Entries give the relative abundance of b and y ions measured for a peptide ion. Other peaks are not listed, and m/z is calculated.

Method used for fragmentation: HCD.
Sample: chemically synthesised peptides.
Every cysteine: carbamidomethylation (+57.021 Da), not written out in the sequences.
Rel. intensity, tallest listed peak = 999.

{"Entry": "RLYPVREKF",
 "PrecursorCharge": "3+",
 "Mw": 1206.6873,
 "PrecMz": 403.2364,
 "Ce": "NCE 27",
 "mass_to_charge": [166.086,265.658,270.192,294.181,388.227,393.243,423.224,433.256,457.764,521.811,579.325,629.377,678.393,775.446,938.509],
 "rel": [355,18,210,28,187,72,16,425,168,999,92,25,84,118,28],
 "assignment": ["y1","b4++","b2","y2","y6++","b6++","y3","b3","b7++","b8++","y4","b5","y5","y6","y7"]}

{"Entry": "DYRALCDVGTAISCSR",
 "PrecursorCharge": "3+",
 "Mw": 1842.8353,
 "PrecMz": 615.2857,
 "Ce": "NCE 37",
 "mass_to_charge": [175.119,262.151,422.182,435.199,506.236,509.214,619.320,622.298,693.335,779.350,794.383,851.404,894.377,993.446,1050.467],
 "rel": [276,47,121,38,43,638,187,451,312,239,121,358,999,56,82],
 "assignment": ["y1","y2","y3","b3","b4","y4","b5","y5","y6","b6","y7","y8","b7","b8","b9"]}

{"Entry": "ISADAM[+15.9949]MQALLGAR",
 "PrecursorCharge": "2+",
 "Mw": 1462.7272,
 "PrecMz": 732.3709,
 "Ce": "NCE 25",
 "mass_to_charge": [175.119,201.123,246.156,272.160,303.178,387.187,416.262,458.225,503.762,529.346,539.281,596.794,600.383,605.260,632.313,675.829,728.441,736.300,859.482,864.359,935.396,1006.517,1048.480,1077.554,1161.564,1192.581,1263.618,1289.623,1350.650],
 "rel": [421,255,90,60,999,260,575,107,85,379,91,56,505,76,423,290,625,110,611,68,167,495,169,230,112,278,172,29,109],
 "assignment": ["y1","b2","y2","b3","y3","b4","y4","b5","y9++","y5","y10++","y11++","y6","b6","y12++","y13++","y7","b7","y8","b8","b9","y9","b10","y10","b11","y11","y12","b13","y13"]}

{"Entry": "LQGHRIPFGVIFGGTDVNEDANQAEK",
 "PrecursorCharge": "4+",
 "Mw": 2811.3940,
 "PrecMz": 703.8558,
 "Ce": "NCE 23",
 "mass_to_charge": [147.113,242.150,276.155,347.193,452.704,475.251,493.945,509.725,559.260,565.970,589.294,598.993,609.859,637.008,660.331,680.022,683.393,711.904,740.415,775.358,790.938,822.744,846.423,848.452,889.437,897.986,904.401,955.008,1018.444],
 "rel": [110,18,48,81,25,53,19,115,27,49,175,18,119,27,229,111,108,61,103,342,117,27,23,999,29,358,195,140,190],
 "assignment": ["y1","b2","y2","y3","y8++","y4","b14+++","y9++","y10++","b16+++","y5","b17+++","b11++","b18+++","y6","b19+++","b12++","b13++","b14++","y7","b15++","b23+++","b24+++","b16++","b25+++","b17++","y8","b18++","y9"]}

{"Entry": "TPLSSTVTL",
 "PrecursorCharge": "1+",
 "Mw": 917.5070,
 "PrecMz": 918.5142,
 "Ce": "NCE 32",
 "mass_to_charge": [312.192,399.224,486.256,587.304,686.372],
 "rel": [792,999,455,609,527],
 "assignment": ["b3","b4","b5","b6","b7"]}

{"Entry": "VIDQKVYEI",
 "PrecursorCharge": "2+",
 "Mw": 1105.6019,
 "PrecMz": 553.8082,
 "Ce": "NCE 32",
 "mass_to_charge": [132.102,213.160,261.145,328.187,342.208,424.208,447.732,456.245,584.340,651.371,683.409,779.430,846.472,894.457,975.515,1007.541],
 "rel": [568,828,81,130,16,79,17,104,395,315,391,291,174,999,139,153],
 "assignment": ["y1","b2","y2","b3","b6++","y3","y7++","b4","b5","y5","b6","y6","b7","y7","b8","y8"]}